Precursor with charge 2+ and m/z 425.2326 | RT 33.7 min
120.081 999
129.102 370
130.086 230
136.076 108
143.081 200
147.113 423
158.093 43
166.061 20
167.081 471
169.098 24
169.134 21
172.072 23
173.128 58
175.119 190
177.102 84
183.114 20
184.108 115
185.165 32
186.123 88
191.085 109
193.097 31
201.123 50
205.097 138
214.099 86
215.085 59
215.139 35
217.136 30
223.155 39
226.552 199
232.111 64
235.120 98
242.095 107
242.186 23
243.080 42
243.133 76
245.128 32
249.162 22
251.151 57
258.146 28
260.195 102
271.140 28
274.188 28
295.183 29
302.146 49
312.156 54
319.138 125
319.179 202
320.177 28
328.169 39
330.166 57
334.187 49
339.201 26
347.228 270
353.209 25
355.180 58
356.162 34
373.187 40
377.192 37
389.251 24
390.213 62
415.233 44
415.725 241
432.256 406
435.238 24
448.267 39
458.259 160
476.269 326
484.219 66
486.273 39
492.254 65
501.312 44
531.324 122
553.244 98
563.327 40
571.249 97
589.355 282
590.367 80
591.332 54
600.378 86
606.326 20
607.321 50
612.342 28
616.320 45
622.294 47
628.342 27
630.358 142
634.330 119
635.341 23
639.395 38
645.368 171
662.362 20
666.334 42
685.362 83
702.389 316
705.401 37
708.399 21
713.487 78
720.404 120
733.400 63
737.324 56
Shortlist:
1. FGNVIGSR [0.90]
PTMs: none; Calculated monoisotopic mass: 848.4505 Da; Precursor error: +0.2 ppm; Cleavages seen: 5 of 7; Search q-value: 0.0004; From protein: Polysaccharide biosynthesis protein (CBS1_08365, A0AAE5XDH3); Measured neutral mass: 848.451 Da; Residues the ladder does not order: I5-S7
Fragment matches: 120.08: Imm-F, 158.09: y1-NH3, 175.12: y1, 177.10: a2, 205.10: b2, 258.15: int IGS, 271.14: int GNV, 302.15: y3-NH3, 319.14: b3, 415.23: y4-NH3, 432.26: y4, 531.32: y5, 628.34: y6-NH3, 645.37: y6, 685.36: y7-NH3, 702.39: y7

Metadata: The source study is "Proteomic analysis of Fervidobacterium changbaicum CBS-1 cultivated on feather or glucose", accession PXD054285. Sample source (organism): Fervidobacterium changbaicum. Sample conditions: strain: CBS-1; genome: CP026721. Protein cleavage by trypsin. The mass spectrometer used for acquisition was Orbitrap Exploris 480.